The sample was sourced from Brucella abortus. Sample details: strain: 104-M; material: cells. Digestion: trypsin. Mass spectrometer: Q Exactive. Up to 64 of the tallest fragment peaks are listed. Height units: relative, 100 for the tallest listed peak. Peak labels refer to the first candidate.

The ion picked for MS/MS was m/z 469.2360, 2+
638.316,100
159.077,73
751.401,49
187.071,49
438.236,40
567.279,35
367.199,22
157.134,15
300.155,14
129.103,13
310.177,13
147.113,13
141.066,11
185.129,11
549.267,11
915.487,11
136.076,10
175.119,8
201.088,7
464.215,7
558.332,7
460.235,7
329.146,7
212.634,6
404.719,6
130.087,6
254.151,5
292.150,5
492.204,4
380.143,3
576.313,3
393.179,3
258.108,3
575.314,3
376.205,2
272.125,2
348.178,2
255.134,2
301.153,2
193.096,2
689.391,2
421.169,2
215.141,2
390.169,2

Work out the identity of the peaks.
638.316	y6
159.077	a2
751.401	y7
187.071	b2
438.236	y4
567.279	y5
367.199	y3
157.134	AL-CO internal
300.155	b3
129.103	y1-H2O
310.177	y2
147.113	y1
185.129	AL internal
549.267	y5-H2O
136.076	Y immonium
201.088	AE internal
460.235	p-H2O 2+
329.146	AEAG internal
130.087	y1-NH3
258.108	EAG internal
376.205	y7 2+
272.125	AEA internal

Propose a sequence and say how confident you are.
DALAEAGYK
Estimated probability: 99%